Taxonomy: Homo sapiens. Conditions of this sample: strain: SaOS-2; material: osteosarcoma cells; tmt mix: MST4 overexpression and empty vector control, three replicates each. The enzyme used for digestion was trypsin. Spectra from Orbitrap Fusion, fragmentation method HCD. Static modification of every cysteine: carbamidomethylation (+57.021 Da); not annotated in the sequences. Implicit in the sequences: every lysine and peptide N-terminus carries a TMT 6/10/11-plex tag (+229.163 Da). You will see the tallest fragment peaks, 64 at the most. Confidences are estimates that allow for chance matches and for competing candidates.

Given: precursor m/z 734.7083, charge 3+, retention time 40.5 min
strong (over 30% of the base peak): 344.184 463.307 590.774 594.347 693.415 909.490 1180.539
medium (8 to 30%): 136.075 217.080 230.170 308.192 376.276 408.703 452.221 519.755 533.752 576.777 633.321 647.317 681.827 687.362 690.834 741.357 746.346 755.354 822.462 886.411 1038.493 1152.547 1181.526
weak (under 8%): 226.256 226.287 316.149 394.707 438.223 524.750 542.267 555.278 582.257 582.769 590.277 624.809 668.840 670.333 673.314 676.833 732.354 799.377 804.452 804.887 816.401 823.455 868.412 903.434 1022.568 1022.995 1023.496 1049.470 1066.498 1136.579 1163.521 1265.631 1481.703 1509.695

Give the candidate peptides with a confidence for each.
GREDESYNISEVMSK
Assignment confidence: 0.99

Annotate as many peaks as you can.
136.075	Imm-Y
217.080	internal ES
230.170	intact tag
316.149	internal SEV
344.184	b4^2+
376.276	y1
408.703	b5^2+
452.221	b6^2+
463.307	y2
524.750	b7-18^2+
533.752	b7^2+
582.257	b8-17^2+
590.774	b8^2+
594.347	y3
647.317	b9^2+
670.333	b4-17
681.827	b10-18^2+
687.362	b4
690.834	b10^2+
693.415	y4
746.346	b11-18^2+
755.354	b11^2+
799.377	b5-17
804.452	y5-18
804.887	b12^2+
816.401	b5
822.462	y5
886.411	b6-17
903.434	b6
909.490	y6
1022.568	y7
1049.470	b7-17
1066.498	b7
1152.547	a8
1163.521	b8-17
1180.539	b8
1481.703	a11
1509.695	b11

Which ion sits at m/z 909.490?
Peak m/z 909.490 -> y6: the last 6 residues (SEVMSK), charge 1+.

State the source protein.
Lymphoid-specific helicase (HELLS, Q9NRZ9), residues 130 to 144.

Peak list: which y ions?
y1, y2, y3, y4, y5, y6 and y7.